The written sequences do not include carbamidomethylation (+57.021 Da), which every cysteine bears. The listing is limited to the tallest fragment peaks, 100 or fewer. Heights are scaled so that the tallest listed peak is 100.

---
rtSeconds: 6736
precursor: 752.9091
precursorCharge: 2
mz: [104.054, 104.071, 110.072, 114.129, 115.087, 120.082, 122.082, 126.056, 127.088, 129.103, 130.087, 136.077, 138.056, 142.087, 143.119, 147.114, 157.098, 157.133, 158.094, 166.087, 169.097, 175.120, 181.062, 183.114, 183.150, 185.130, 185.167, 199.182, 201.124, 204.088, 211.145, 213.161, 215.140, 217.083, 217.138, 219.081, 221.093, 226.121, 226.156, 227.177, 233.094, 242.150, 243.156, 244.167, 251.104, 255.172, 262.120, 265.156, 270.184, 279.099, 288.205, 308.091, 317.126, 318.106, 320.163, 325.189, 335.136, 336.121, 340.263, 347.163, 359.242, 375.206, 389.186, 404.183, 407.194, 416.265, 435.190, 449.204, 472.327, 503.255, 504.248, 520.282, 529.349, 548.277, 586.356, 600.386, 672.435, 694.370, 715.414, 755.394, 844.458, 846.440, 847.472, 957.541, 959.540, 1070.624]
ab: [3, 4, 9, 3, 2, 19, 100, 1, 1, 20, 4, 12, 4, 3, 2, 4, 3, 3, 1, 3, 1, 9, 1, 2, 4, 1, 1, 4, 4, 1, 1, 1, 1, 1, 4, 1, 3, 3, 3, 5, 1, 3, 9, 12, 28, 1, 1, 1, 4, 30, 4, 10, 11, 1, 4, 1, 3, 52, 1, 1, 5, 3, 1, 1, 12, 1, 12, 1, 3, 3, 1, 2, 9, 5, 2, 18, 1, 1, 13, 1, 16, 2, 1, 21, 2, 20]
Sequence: DYGVLLEDAGLALR
Estimated confidence: 99%
Modified residues: none | Elemental formula: C67H109N17O22 | Error: +6.9 ppm | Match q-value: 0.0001 | Precursor neutral mass: 1503.804 Da | Residues the ladder does not order: D1-Y2
Peaks accounted for: 129.10 internal-GV-CO, 136.08 imm. Y, 157.10 internal-GV, 157.13 internal-LA-CO, 158.09 y1-NH3, 175.12 y1, 185.13 internal-LA, 185.17 internal-VL-CO, 199.18 internal-LL-CO, 213.16 internal-VL, 221.09 internal-YG, 227.18 internal-LL, 242.15 internal-AGL, 251.10 a2, 270.18 internal-GVL, 279.10 b2, 288.21 y2, 320.16 internal-YGV, 336.12 b3, 359.24 y3, 407.19 a4, 435.19 b4, 472.33 y4, 520.28 a5, 529.35 y5, 548.28 b5, 600.39 y6, 715.41 y7, 844.46 y8, 957.54 y9, 1070.62 y10

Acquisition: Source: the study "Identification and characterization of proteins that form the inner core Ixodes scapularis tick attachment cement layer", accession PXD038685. Organisms in this study: Ixodes scapularis and Oryctolagus cuniculus. The study identifies proteins forming the inner core layer of Ixodes scapularis attachment cement, aiming to find targets whose disruption would prevent tick feeding. Cement was isolated by laser-capture microdissection from cryosections of rabbit skin biopsies at sites where adult female ticks had been attached for 6 h or 24 h, and proteins were identified by LC-MS/MS, with unfed tick mouthparts used for comparison. Experimental condition: extract: urea protein extract, trypsin digest. The digesting enzyme was trypsin. Measurements were performed with Q Exactive HF as the instrument.